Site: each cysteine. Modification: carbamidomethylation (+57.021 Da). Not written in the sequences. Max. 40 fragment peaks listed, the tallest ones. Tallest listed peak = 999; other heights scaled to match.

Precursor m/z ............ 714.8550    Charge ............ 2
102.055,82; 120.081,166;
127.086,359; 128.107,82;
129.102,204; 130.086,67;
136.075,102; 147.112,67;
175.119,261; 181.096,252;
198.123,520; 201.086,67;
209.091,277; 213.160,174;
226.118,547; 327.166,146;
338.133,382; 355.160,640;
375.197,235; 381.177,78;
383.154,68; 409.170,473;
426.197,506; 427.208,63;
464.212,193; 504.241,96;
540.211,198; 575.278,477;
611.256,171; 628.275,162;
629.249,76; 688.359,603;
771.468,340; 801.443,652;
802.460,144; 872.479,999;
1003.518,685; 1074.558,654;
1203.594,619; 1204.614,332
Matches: {"[Delta:H(2)C(2)]-QAEAMALLAEAER": "60%"}
Ion assignments:
- y1, 175.119
- y3, 375.197
- y4, 504.241
- y5, 575.278
- y6, 688.359
- y7, 801.443
- y8, 872.479
- y9, 1003.518
- y10, 1074.558
- y11, 1203.594
- b2, 226.118
- b3, 355.160
- b4, 426.197
- b6, 628.275
- b2-NH3, 209.091
- b3-NH3, 338.133
- b4-NH3, 409.170
- b5-NH3, 540.211
- a1, 127.086
- a2, 198.123
- a3, 327.166
- internal AE, 201.086
- imm E, 102.055

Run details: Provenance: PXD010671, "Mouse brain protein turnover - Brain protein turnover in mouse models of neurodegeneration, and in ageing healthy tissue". The sample comes from Mus musculus. Recorded for this sample: medium: heavy lysine (13C6-lysine) diet. The digestion used trypsin. The instrument in this experiment was Q Exactive; ions were fragmented by HCD.